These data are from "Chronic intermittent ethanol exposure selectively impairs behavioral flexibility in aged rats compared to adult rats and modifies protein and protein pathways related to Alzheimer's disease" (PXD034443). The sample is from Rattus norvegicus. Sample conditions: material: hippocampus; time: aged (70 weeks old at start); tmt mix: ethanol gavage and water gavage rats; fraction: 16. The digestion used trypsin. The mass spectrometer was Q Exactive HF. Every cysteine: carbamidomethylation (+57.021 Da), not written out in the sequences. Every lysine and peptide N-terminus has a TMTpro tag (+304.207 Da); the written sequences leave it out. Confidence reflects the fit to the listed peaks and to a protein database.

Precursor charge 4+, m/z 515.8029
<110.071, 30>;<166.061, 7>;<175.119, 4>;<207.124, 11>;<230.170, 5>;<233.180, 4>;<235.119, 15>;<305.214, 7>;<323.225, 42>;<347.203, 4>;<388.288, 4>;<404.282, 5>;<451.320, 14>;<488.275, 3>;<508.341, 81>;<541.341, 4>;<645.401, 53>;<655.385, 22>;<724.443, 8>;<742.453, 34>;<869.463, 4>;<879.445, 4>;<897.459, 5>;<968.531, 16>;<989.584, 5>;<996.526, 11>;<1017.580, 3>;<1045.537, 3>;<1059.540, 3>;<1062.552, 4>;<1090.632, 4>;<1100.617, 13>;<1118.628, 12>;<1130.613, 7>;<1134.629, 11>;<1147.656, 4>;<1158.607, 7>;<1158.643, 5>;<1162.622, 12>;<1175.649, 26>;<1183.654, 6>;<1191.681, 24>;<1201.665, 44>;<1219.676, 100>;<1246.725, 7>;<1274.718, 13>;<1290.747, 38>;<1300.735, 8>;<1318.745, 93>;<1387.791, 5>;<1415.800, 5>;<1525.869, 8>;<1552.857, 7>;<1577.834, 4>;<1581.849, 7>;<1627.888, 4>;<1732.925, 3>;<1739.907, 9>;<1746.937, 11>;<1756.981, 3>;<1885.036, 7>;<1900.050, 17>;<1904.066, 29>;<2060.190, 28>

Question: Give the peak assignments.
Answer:
451.320  y1
508.341  y2
645.401  b3
742.453  b4
1017.580  b6
1118.628  b7
1219.676  b8
1318.745  b9
1415.800  b10
1552.857  b11
724.443  b4-H2O
1100.617  b7-H2O
1201.665  b8-H2O
1300.735  b9-H2O
989.584  a6
1090.632  a7
1191.681  a8
1290.747  a9
2060.190  prec
207.124  internal PH-CO
235.119  internal PH
110.071  imm. H
305.214  intact tag

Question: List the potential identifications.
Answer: PSRPFQTTVPHGK
ID confidence: almost certain

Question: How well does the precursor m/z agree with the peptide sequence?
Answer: Error in ppm: +0.1 (calculated m/z 515.8029).